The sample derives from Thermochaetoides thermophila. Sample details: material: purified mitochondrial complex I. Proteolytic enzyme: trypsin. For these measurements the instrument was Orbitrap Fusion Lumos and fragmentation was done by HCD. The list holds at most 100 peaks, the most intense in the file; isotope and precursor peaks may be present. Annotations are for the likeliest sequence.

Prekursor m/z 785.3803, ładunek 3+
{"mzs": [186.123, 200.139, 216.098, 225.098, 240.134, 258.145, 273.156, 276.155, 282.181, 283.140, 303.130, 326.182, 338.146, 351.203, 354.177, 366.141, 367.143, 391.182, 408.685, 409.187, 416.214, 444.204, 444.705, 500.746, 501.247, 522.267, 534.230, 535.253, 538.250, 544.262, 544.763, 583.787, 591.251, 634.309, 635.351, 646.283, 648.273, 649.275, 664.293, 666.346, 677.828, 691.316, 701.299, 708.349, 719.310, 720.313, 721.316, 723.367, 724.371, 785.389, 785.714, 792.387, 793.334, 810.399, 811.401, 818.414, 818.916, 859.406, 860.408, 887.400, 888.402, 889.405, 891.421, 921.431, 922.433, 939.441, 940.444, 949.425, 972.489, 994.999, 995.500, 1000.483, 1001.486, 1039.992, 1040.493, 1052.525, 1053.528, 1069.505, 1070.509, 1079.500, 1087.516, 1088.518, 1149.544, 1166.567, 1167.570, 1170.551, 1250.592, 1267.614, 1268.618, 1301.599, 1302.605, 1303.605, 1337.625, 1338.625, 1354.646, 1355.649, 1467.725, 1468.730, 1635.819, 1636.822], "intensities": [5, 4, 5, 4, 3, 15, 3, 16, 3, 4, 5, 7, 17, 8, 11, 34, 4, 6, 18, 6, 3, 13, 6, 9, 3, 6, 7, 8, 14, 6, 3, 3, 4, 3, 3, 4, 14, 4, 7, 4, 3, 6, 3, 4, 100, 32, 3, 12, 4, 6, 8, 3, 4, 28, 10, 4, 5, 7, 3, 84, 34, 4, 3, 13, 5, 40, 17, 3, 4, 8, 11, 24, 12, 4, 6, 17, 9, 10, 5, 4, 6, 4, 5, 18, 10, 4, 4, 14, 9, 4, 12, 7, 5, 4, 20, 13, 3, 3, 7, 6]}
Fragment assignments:
int. GK	186.123
int. TN	216.098
int. APA	240.134
y(2)-H2O	258.145
int. SGK	273.156
y(2)	276.155
int. PAL	282.181
int. PAGG	283.140
int. STN	303.130
a(3)	338.146
int. PAGGA	354.177
b(3)	366.141
b(3) M+1	367.143
y(3)	391.182
b(9)++	408.685
b(9)++ M+1	409.187
int. LSTN	416.214
b(10)++	444.204
b(10)++ M+1	444.705
b(11)++	500.746
b(11)++ M+1	501.247
b(5)	534.230
b(12)-H2O++	535.253
y(4)	538.250
b(12)++	544.262
b(12)++ M+1	544.763
y(10)++	583.787
b(6)	591.251
y(11)++	634.309
b(7)	648.273
b(7) M+1	649.275
y(5)	666.346
y(12)++	677.828
a(8)	691.316
b(8)-H2O	701.299
b(15)++	708.349
b(8)	719.310
b(8) M+1	720.313
b(8) M+2	721.316
y(6)	723.367
y(6) M+1	724.371
y(7)-H2O	792.387
y(7)	810.399
y(7) M+1	811.401
y(15)++	818.414
y(15)++ M+1	818.916
a(10)	859.406
a(10) M+1	860.408
b(10)	887.400
b(10) M+1	888.402
b(10) M+2	889.405
y(8)-H2O	921.431
y(8)-H2O M+1	922.433
y(8)	939.441
y(8) M+1	940.444
a(11)	972.489
y(20)++	994.999
y(20)++ M+1	995.500
b(11)	1000.483
b(11) M+1	1001.486
b(21)++	1039.992
b(21)++ M+1	1040.493
y(9)	1052.525
y(9) M+1	1053.528
b(12)-H2O	1069.505
b(12)-H2O M+1	1070.509
b(12)	1087.516
b(12) M+1	1088.518
y(10)-NH3	1149.544
y(10)	1166.567
y(10) M+1	1167.570
b(13)-H2O	1170.551
y(11)-NH3	1250.592
y(11)	1267.614
y(11) M+1	1268.618
b(14)	1302.605
b(14) M+1	1303.605
y(12)-NH3	1337.625
y(12)-NH3 M+1	1338.625
y(12)	1354.646
y(12) M+1	1355.649
y(13)	1467.725
y(13) M+1	1468.730
y(15)	1635.819
y(15) M+1	1636.822
Top candidate: [+42.0106]-ADHPAGGAPALSTNIESGKFDEK
Posterior probability: 99%
Mass error: +0.2 ppm; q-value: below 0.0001; From protein: Plasma membrane ATPase (CTHT_0008510, G0S027); Protein's organism: Chaetomium thermophilum; Observed mass: 2353.119 Da; Residues the ladder does not order: A1-H3, P4-A5, E22-K23